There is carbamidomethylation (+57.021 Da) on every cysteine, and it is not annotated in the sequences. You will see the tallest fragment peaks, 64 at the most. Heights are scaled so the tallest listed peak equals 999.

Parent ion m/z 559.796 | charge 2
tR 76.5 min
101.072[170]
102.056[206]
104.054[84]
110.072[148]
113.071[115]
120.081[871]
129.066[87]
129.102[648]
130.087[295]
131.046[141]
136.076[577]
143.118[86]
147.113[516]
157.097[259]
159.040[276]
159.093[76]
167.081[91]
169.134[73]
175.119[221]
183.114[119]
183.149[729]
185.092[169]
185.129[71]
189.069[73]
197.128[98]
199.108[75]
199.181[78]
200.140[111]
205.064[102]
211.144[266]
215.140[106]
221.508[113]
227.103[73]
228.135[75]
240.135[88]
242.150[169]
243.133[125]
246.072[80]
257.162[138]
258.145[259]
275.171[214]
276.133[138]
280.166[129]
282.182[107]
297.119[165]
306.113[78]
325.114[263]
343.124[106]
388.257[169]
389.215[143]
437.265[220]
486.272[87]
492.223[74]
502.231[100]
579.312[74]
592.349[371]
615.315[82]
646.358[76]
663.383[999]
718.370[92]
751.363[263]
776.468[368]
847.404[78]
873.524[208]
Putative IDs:
- [Carbamyl]-DSPIAGFLQK: very high
Mods: carbamylation on the N-terminus | Chemical formula: C50H79N13O16 | Explained intensity: 68% | Bond coverage: 8 of 9 | Measured neutral mass: 1117.577 Da | Stretches of unproven order: G6-F7
Annotation: y6 = 663.383, Imm-F = 120.081, internal PI-CO = 183.149, y1-H2O = 129.102, y1 = 147.113, y5 = 592.349, y7 = 776.468, y1-NH3 = 130.087, b1 = 159.040, internal PI = 211.144, b3-H2O = 325.114, y2-NH3 = 258.145, internal SP-CO = 157.097, y8^2 = 437.265, y2 = 275.171, y8 = 873.524, Imm-Q = 101.072, internal LQ = 242.150, y3 = 388.257, internal SP = 185.092, a1 = 131.046, internal AGF = 276.133, y2-H2O = 257.162, internal PIA = 282.182, b3 = 343.124, internal SP-H2O = 167.081, internal PIAGF = 486.272, internal AG = 129.066, b2 = 246.072, y6-NH3 = 646.358, internal IA = 185.129

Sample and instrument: Taxon: Homo sapiens. The sample: material: liver tissue; method: LC-MS/MS, Q Exactive HF. Proteolytic enzyme: trypsin. Fragmented by HCD.